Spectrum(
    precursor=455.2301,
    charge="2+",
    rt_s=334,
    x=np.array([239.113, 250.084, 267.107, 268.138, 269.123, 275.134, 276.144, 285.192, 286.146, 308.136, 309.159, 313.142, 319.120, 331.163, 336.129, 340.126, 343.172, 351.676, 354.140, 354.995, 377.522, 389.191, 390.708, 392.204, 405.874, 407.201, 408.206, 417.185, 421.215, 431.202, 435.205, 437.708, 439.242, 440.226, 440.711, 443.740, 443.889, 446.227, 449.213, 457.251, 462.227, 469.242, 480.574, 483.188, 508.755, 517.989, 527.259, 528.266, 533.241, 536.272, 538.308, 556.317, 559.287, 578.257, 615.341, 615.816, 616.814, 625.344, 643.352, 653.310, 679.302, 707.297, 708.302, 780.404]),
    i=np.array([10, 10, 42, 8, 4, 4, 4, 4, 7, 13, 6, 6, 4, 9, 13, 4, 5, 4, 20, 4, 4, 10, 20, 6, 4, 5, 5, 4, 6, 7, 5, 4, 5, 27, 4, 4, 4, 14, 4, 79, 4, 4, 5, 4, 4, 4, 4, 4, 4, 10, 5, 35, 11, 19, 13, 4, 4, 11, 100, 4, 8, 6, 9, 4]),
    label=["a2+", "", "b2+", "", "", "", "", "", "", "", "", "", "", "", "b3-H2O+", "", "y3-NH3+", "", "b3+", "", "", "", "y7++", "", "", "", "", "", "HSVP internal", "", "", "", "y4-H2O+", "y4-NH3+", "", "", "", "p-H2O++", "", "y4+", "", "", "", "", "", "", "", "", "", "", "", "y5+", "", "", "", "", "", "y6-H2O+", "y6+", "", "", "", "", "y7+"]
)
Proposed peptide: EHSVPGQR - 0.99
Modified residues: none
Formula: C37H60N14O13
Monoisotopic mass: 908.4464 Da
Bond coverage: 4 of 7
Neutral mass: 908.446 Da
Termini: one end was not made by the enzyme
Order not fixed by the main ion series: P5-R8

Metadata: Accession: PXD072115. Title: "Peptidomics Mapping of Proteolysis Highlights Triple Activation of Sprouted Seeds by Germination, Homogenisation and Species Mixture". Mass spectrometer used: timsTOF Pro.